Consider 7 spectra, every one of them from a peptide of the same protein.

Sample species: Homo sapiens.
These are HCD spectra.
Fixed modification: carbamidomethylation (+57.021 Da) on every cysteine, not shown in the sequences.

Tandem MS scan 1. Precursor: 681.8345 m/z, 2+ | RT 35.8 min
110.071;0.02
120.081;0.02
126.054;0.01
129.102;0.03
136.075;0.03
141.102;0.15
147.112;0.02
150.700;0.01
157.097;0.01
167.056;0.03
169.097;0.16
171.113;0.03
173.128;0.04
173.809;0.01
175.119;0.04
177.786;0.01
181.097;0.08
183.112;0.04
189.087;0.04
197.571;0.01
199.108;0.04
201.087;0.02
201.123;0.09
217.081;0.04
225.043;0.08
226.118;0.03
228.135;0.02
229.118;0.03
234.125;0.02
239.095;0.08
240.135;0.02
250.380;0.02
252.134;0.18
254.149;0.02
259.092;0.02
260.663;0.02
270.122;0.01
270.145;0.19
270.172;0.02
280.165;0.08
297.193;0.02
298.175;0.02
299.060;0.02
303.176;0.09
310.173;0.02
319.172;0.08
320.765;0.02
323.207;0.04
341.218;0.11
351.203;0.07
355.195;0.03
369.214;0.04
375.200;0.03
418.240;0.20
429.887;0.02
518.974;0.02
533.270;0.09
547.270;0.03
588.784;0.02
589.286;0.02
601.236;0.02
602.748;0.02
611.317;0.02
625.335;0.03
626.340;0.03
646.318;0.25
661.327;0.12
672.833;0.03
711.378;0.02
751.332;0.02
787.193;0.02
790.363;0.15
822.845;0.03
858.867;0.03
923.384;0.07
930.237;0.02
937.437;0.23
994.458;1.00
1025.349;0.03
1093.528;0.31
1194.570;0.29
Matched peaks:
| m/z | ion |
|---|---|
| 175.119 | y1 +R |
| 319.172 | y3 +GS |
| 418.240 | y4 +V |
| 533.270 | y5 +D |
| 661.327 | y6 +Q |
| 790.363 | y7 +E |
| 937.437 | y8 +F |
| 994.458 | y9 +G |
| 1093.528 | y10 +V |
| 547.270 | y10^2+ |
| 1194.570 | y11 +T |
| 646.318 | y12^2+ +P |
| 169.097 | b2 +AP |
| 270.145 | b3 +T |
| 369.214 | b4 +V |
| 588.784 | y11-H2O^2+ |
| 252.134 | b3-H2O |
| 351.203 | b4-H2O |
| 141.102 | a2 |
| 341.218 | a4 |
| 672.833 | parent-H2O^2+ |
| 129.102 | VG-CO internal |
| 157.097 | VG internal |
| 171.113 | PT-CO internal |
| 173.128 | TV-CO internal |
| 181.097 | PT-H2O internal |
| 183.112 | TV-H2O internal |
| 199.108 | PT internal |
| 201.123 | TV internal |
| 280.165 | PTV-H2O internal |
| 298.175 | PTV internal |
| 355.195 | PTVG internal |
| 120.081 | imm. F |
| 589.286 | y11-H2O^2+ isotope |
Peptide call: APTVGFEQDVGSR, probability 99%

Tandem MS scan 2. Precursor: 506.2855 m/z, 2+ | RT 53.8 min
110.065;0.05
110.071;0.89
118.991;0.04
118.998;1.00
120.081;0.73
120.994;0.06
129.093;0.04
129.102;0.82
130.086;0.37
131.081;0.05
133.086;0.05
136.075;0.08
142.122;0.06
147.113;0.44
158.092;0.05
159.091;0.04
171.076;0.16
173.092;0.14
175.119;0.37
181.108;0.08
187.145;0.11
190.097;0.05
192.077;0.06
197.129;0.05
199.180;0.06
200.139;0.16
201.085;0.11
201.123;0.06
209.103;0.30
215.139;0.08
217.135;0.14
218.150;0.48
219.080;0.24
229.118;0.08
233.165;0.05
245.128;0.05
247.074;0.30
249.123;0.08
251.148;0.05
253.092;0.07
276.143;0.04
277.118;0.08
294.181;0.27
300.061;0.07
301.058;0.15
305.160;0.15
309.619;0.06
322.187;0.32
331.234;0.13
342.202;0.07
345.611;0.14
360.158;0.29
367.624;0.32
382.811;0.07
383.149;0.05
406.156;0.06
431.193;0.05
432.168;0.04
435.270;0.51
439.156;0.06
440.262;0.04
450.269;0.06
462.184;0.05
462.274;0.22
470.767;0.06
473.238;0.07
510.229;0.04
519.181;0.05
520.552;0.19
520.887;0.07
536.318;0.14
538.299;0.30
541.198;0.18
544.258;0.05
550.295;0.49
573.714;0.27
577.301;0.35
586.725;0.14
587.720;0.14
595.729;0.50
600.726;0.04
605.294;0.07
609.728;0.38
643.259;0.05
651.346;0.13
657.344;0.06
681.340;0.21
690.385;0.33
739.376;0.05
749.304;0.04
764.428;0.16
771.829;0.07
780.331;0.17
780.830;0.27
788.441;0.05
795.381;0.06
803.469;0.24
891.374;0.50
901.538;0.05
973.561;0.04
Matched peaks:
| m/z | ion |
|---|---|
| 147.113 | y1 +K |
| 218.150 | y2 +A |
| 331.234 | y3 +L |
| 462.274 | y4 +M |
| 577.301 | y5 +D |
| 690.385 | y6 +I |
| 803.469 | y7 +I |
| 470.767 | y8^2+ +H |
| 209.103 | b2 +AH |
| 322.187 | b3 +I |
| 435.270 | b4 +I |
| 550.295 | b5 +D |
| 681.340 | b6 +M |
| 129.102 | y1-H2O |
| 130.086 | y1-NH3 |
| 200.139 | y2-H2O |
| 201.123 | y2-NH3 |
| 181.108 | a2 |
| 342.202 | IID internal |
| 360.158 | IDM internal |
| 431.193 | DMLA internal |
| 110.071 | imm. H |
Peptide call: AHIIDMLAK, probability 99%

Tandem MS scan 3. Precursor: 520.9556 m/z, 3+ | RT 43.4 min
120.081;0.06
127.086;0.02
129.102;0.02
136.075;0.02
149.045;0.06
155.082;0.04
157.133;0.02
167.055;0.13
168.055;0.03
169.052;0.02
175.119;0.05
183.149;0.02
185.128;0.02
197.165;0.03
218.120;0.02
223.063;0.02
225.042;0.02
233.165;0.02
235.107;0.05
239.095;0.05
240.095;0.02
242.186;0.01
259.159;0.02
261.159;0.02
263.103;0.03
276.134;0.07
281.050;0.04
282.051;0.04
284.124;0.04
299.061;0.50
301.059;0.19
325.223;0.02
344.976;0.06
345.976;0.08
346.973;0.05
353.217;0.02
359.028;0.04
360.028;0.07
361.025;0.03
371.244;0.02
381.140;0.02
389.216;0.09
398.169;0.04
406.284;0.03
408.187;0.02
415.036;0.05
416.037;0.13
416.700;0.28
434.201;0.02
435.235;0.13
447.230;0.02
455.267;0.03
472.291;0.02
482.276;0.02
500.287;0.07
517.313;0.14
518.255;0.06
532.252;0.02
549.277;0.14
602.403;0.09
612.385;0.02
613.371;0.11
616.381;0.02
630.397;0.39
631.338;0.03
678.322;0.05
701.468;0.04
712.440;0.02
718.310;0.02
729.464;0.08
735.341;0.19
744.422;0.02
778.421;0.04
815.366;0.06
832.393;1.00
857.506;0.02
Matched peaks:
| m/z | ion |
|---|---|
| 175.119 | y1 +R |
| 435.235 | y3 +PY |
| 218.120 | y3^2+ |
| 549.277 | y4 +N |
| 678.322 | y5 +E |
| 735.341 | y6 +G |
| 832.393 | y7 +P |
| 416.700 | y7^2+ |
| 242.186 | b2 +KL |
| 517.313 | b4 +FQ |
| 259.159 | b4^2+ |
| 630.397 | b5 +I |
| 729.464 | b6 +V |
| 532.252 | y4-NH3 |
| 718.310 | y6-NH3 |
| 815.366 | y7-NH3 |
| 408.187 | y7-NH3^2+ |
| 371.244 | b3-H2O |
| 500.287 | b4-NH3 |
| 612.385 | b5-H2O |
| 613.371 | b5-NH3 |
| 712.440 | b6-NH3 |
| 602.403 | a5 |
| 701.468 | a6 |
| 127.086 | PG-CO internal |
| 155.082 | PG internal |
| 233.165 | LF-CO internal |
| 261.159 | LF internal |
| 276.134 | FQ internal |
| 284.124 | PGE internal |
| 389.216 | LFQ internal |
| 398.169 | PGEN internal |
| 120.081 | imm. F |
| 136.075 | imm. Y |
Peptide call: KLFQIVPGENPYR, probability 99%

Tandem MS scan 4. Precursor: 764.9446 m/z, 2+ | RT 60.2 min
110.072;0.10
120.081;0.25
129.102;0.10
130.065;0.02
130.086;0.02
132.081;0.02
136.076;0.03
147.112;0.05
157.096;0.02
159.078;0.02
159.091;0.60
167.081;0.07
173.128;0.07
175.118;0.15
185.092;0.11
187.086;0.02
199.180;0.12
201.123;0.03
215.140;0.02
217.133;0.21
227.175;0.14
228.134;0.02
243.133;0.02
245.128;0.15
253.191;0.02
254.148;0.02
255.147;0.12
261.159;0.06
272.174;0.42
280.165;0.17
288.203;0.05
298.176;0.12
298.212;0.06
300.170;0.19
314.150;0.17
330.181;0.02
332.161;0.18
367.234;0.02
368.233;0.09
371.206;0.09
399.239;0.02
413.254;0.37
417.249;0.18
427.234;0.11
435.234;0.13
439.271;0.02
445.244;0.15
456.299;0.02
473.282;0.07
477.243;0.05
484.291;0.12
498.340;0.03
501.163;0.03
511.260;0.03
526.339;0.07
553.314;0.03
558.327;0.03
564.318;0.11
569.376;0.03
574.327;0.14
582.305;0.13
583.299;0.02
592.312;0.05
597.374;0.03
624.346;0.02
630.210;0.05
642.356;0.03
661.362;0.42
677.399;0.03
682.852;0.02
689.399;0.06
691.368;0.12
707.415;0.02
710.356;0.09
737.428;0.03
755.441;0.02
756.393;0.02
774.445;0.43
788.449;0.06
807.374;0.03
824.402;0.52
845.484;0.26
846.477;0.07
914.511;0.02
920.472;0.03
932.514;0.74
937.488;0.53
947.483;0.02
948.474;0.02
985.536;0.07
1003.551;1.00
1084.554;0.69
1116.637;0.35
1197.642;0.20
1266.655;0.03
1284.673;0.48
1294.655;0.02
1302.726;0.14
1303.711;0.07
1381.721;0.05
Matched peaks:
| m/z | ion |
|---|---|
| 175.118 | y1 +R |
| 288.203 | y2 +I |
| 473.282 | y4 +GQ |
| 574.327 | y5 +T |
| 661.362 | y6 +S |
| 774.445 | y7 +L |
| 845.484 | y8 +A |
| 932.514 | y9 +S |
| 1003.551 | y10 +A |
| 1116.637 | y11 +I |
| 1302.726 | y12 +W |
| 227.175 | b2 +LL |
| 413.254 | b3 +W |
| 526.339 | b4 +I |
| 597.374 | b5 +A |
| 755.441 | b7 +SA |
| 399.239 | y3-NH3 |
| 914.511 | y9-H2O |
| 985.536 | y10-H2O |
| 737.428 | b7-H2O |
| 199.180 | a2 |
| 498.340 | a4 |
| 569.376 | a5 |
| 159.078 | AS internal |
| 173.128 | LS-CO internal |
| 201.123 | LS internal |
| 272.174 | LW-CO internal |
| 300.170 | LW internal |
| 371.206 | WIA internal |
| 484.291 | LWIA internal |
| 159.091 | imm. W |
Peptide call: LLWIASALSTGQIR, probability 99%

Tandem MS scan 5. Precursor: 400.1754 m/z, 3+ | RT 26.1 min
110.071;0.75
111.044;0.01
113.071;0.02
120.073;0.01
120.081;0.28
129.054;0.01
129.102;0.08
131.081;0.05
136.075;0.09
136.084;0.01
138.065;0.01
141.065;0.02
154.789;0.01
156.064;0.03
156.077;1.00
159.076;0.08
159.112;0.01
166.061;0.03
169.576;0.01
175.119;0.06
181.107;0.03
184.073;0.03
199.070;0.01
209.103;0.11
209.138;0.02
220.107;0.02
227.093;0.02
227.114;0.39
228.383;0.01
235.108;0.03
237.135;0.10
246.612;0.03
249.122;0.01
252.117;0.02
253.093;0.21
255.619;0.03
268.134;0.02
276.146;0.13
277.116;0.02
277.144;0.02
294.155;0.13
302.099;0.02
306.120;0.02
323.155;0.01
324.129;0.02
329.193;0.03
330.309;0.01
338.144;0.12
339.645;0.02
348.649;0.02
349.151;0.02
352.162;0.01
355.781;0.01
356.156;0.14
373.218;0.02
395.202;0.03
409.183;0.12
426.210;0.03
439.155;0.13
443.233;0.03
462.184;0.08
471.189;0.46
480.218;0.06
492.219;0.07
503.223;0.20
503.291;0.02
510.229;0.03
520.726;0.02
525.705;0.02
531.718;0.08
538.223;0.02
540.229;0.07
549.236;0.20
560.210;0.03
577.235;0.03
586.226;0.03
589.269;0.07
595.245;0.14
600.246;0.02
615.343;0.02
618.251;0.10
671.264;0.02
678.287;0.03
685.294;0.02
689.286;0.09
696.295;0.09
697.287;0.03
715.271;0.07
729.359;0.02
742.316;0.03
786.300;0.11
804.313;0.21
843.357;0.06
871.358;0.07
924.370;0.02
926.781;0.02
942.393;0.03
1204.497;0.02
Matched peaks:
| m/z | ion |
|---|---|
| 156.077 | y1 +H |
| 227.114 | y2 +A |
| 356.156 | y3 +E |
| 503.223 | y4 +F |
| 252.117 | y4^2+ |
| 618.251 | y5 +D |
| 689.286 | y6 +A |
| 804.313 | y7 +D |
| 471.189 | y8^2+ +H |
| 520.726 | y9^2+ +V |
| 549.236 | y10^2+ +G |
| 159.076 | b2 +TG |
| 395.202 | b4 +VH |
| 510.229 | b5 +D |
| 255.619 | b5^2+ |
| 696.295 | b7 +AD |
| 348.649 | b7^2+ |
| 843.357 | b8 +F |
| 138.065 | y1-H2O |
| 209.103 | y2-H2O |
| 338.144 | y3-H2O |
| 169.576 | y3-H2O^2+ |
| 600.246 | y5-H2O |
| 786.300 | y7-H2O |
| 462.184 | y8-H2O^2+ |
| 540.229 | y10-H2O^2+ |
| 141.065 | b2-H2O |
| 492.219 | b5-H2O |
| 246.612 | b5-H2O^2+ |
| 678.287 | b7-H2O |
| 339.645 | b7-H2O^2+ |
| 131.081 | a2 |
| 209.138 | VH-CO internal |
| 237.135 | VH internal |
| 249.122 | FE-CO internal |
| 253.093 | HD internal |
| 277.116 | FE internal |
| 294.155 | GVH internal |
| 302.099 | DAD internal |
| 324.129 | HDA internal |
| 352.162 | VHD internal |
| 409.183 | GVHD internal |
| 439.155 | HDAD internal |
| 110.071 | imm. H |
| 120.081 | imm. F |
Peptide call: TGVHDADFEAH, probability 99%

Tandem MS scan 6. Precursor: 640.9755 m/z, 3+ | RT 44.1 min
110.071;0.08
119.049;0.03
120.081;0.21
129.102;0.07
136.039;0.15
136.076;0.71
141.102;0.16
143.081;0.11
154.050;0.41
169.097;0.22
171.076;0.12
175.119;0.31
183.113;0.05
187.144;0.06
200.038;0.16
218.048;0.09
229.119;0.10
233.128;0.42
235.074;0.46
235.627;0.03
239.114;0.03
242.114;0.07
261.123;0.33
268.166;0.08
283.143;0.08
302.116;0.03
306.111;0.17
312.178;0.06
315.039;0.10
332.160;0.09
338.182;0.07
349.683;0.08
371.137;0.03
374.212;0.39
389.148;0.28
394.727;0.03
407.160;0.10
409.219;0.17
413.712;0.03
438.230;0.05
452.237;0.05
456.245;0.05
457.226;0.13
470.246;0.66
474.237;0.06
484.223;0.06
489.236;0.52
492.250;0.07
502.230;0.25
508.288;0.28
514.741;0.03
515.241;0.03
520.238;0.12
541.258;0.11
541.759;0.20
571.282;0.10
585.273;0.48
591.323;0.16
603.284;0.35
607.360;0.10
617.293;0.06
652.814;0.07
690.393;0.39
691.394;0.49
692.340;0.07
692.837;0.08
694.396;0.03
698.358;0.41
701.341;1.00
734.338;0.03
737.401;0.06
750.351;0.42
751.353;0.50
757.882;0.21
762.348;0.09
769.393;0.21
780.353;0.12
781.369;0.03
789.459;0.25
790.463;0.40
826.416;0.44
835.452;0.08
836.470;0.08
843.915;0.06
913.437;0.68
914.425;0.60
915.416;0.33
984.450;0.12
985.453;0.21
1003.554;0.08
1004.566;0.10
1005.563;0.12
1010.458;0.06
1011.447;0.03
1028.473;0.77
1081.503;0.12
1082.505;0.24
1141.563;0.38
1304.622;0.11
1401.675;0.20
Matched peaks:
| m/z | ion |
|---|---|
| 175.119 | y1 +R |
| 312.178 | y2 +H |
| 470.246 | y4 +GT |
| 235.627 | y4^2+ |
| 585.273 | y5 +D |
| 698.358 | y6 +L |
| 349.683 | y6^2+ |
| 769.393 | y7 +A |
| 826.416 | y8 +G |
| 413.712 | y8^2+ |
| 457.226 | y9^2+ +S |
| 1028.473 | y10 +D |
| 514.741 | y10^2+ |
| 1141.563 | y11 +L |
| 571.282 | y11^2+ |
| 1304.622 | y12 +Y |
| 652.814 | y12^2+ |
| 1401.675 | y13 +P |
| 701.341 | y13^2+ |
| 757.882 | y14^2+ +L |
| 235.074 | b2 +SM(+15.99) |
| 306.111 | b3 +A |
| 407.160 | b4 +T |
| 520.238 | b5 +L |
| 617.293 | b6 +P |
| 780.353 | b7 +Y |
| 452.237 | y4-H2O |
| 1010.458 | y10-H2O |
| 1011.447 | y10-NH3 |
| 692.340 | y13-H2O^2+ |
| 171.076 | b2-CH4SO |
| 242.114 | b3-CH4SO |
| 389.148 | b4-H2O |
| 456.245 | b5-CH4SO |
| 502.230 | b5-H2O |
| 762.348 | b7-H2O |
| 492.250 | a5 |
| 229.119 | LD internal |
| 233.128 | PY-CO internal |
| 239.114 | TH internal |
| 261.123 | PY internal |
| 489.236 | PYLD internal |
| 110.071 | imm. H |
| 136.076 | imm. Y |
| 515.241 | y10^2+ isotope |
| 692.837 | y13-H2O^2+ isotope |
Peptide call: SM(+15.99)ATLPYLDSGALDGTHR, probability 99%

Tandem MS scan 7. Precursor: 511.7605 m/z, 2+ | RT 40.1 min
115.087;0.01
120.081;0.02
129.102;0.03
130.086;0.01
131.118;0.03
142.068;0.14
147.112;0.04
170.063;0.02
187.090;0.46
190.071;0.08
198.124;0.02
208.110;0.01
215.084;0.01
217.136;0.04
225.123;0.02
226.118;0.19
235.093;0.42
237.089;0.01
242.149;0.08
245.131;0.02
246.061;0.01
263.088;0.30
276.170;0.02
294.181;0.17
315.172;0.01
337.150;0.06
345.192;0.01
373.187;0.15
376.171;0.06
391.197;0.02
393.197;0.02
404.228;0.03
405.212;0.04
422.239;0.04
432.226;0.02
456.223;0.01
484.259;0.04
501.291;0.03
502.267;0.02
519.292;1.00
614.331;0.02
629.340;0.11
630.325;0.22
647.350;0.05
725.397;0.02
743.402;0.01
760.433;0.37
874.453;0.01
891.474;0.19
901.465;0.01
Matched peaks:
| m/z | ion |
|---|---|
| 147.112 | y1 +K |
| 294.181 | y2 +F |
| 422.239 | y3 +Q |
| 519.292 | y4 +P |
| 647.350 | y5 +Q |
| 760.433 | y6 +L |
| 891.474 | y7 +M |
| 263.088 | b2 +MM |
| 376.171 | b3 +L |
| 129.102 | y1-H2O |
| 130.086 | y1-NH3 |
| 276.170 | y2-H2O |
| 404.228 | y3-H2O |
| 405.212 | y3-NH3 |
| 502.267 | y4-NH3 |
| 630.325 | y5-NH3 |
| 743.402 | y6-NH3 |
| 874.453 | y7-NH3 |
| 235.093 | a2 |
| 198.124 | QP-CO internal |
| 217.136 | ML-CO internal |
| 226.118 | QP internal |
| 242.149 | LQ internal |
| 245.131 | ML internal |
| 373.187 | MLQ internal |
| 120.081 | imm. F |
Peptide call: MMLQPQFK, probability 99%

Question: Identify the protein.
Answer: CMP-N-acetylneuraminate-beta-galactosamide-alpha-2,3-sialyltransferase 2 (ST3GAL2, Q16842).

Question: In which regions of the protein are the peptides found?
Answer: SMATLPYLDSGALDGTHR (30-47), MMLQPQFK (113-120), KLFQIVPGENPYR (130-142), APTVGFEQDVGSR (182-194), LLWIASALSTGQIR (224-237), TGVHDADFEAH (323-333), AHIIDMLAK (332-340).

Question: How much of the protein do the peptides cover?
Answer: Coverage 24% (84/350 residues).